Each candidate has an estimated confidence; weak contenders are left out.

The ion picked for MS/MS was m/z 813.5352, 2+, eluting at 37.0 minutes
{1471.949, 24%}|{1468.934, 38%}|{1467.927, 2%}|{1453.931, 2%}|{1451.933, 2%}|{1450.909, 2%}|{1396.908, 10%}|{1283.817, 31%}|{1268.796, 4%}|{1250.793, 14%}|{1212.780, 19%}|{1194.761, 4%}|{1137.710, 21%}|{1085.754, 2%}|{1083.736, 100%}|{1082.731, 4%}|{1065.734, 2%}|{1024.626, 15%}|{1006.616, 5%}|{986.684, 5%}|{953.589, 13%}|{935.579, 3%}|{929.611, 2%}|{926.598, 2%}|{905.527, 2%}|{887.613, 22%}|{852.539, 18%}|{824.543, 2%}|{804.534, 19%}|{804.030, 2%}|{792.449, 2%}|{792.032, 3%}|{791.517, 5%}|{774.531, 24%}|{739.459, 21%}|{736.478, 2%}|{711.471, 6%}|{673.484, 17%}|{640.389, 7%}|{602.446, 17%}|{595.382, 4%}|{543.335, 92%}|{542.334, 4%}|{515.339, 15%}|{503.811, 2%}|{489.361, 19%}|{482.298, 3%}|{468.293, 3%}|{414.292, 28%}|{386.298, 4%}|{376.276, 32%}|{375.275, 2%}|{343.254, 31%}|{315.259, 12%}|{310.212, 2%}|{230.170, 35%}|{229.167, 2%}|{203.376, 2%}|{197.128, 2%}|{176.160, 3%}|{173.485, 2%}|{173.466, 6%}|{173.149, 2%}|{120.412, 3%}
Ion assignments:
ion	m/z
int. PV	197.13
tag ion	230.17
int. PVL	310.21
a1	315.26
b1	343.25
y1	376.28
a2	386.30
b2	414.29
int. PVLTA	482.30
y2	489.36
a3	515.34
b3	543.34
int. PVLTAL	595.38
y3	602.45
b4	640.39
y4	673.48
b5	739.46
y5	774.53
parent-H2O++	804.53
a6	824.54
b6	852.54
y6	887.61
b7-H2O	935.58
b7	953.59
y7	986.68
b8-H2O	1006.62
b8	1024.63
y8-H2O	1065.73
y8	1083.74
b9	1137.71
y9-H2O	1194.76
y9	1212.78
b10	1250.79
y10	1283.82
Match: [TMT6plex]-LAEPVLTALLK[TMT6plex]
Conf.: almost certain, 99%
Chemical formula: C71[13C]8H138N14[15N]2O19
Share of listed intensity explained: 82%
Species: Chlamydomonas reinhardtii
Measured neutral mass: 1625.056 Da
Stretches of unproven order: none

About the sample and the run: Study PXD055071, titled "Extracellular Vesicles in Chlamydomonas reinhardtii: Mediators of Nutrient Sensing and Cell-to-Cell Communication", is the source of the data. Origin (species): Chlamydomonas reinhardtii. The proteins underwent trypsin digestion. Mass spectrometer Orbitrap Fusion, fragmentation HCD.